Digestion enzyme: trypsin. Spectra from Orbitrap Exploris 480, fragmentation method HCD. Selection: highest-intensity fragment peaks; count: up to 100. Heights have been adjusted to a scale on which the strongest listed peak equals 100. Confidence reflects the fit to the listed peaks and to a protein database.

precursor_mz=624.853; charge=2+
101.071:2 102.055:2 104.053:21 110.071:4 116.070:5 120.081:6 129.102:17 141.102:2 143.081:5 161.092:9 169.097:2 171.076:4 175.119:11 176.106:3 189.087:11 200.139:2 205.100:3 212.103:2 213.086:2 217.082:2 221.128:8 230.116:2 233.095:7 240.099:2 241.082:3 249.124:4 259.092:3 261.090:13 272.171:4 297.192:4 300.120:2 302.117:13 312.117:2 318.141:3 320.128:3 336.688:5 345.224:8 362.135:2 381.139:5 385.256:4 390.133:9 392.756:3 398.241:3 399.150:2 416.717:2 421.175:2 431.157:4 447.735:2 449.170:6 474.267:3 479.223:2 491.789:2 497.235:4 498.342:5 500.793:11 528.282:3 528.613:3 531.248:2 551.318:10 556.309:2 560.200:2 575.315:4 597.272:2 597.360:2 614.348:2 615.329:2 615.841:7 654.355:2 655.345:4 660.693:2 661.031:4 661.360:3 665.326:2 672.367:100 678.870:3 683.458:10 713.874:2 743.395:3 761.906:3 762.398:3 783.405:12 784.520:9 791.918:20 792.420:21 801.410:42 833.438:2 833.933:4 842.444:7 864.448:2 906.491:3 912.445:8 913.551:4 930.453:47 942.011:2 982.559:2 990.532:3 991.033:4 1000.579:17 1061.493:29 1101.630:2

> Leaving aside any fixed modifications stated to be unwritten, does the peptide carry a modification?
No, none to report.

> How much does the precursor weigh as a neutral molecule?
Subtract 1.00728 from the m/z and multiply the result by 2: 1247.691 Da.

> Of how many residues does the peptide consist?
The peptide has 11 residues.

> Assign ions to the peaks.
y9 at 1000.579, y1 at 175.119, y9^2 at 500.793, y10^2 at 551.318, y6 at 683.458, a2 at 221.128, prec-18^2 at 615.841, Imm-F at 120.081, y4 at 498.342, b2 at 249.124, y3 at 385.256, y8 at 913.551, y2 at 272.171, y7^2 at 392.756, y10 at 1101.630, y9-18^2 at 491.789, Imm-E at 102.055, b8 at 864.448

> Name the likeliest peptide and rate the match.
FTSETGKILPR
Estimated probability: 99%
Runners-up: none close
Probably mixed in: STMEEPTEGLR/2 at m/z 625.29, with b2 at 189.087, b3 at 320.128, y3 at 345.224, b4 at 449.170, y4 at 474.267, y5 at 575.315, y6 at 672.367, y7 at 801.410, y8 at 930.453, y9 at 1061.493